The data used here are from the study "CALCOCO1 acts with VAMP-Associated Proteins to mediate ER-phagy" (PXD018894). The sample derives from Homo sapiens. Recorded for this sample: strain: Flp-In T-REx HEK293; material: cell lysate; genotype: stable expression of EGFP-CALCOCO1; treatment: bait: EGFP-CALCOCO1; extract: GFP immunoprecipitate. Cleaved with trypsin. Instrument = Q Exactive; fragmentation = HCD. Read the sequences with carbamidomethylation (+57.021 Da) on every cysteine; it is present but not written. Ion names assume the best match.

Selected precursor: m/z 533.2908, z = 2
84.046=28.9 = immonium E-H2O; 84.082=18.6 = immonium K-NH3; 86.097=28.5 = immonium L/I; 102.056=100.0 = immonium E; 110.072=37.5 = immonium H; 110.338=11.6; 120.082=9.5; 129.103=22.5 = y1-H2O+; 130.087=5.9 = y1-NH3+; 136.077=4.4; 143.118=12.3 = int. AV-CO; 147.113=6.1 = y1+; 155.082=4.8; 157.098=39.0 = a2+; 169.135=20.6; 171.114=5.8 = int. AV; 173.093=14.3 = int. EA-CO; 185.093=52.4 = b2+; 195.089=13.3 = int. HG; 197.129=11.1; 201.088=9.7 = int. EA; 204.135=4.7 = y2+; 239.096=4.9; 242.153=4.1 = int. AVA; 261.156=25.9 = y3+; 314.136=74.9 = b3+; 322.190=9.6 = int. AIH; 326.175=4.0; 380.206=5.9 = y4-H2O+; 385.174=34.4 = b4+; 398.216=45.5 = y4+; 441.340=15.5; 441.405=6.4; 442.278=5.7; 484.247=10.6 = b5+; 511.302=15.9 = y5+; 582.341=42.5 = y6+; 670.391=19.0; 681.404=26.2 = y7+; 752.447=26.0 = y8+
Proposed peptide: [Formyl]-GVEAVAIHGGK, 85%
Monoisotopic mass: 1064.5615 Da
Precursor error: +5.2 ppm
Matched intensity: 86%
Backbone bonds with an ion: 9 of 10
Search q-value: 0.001
Order not fixed by the main ion series: G1-V2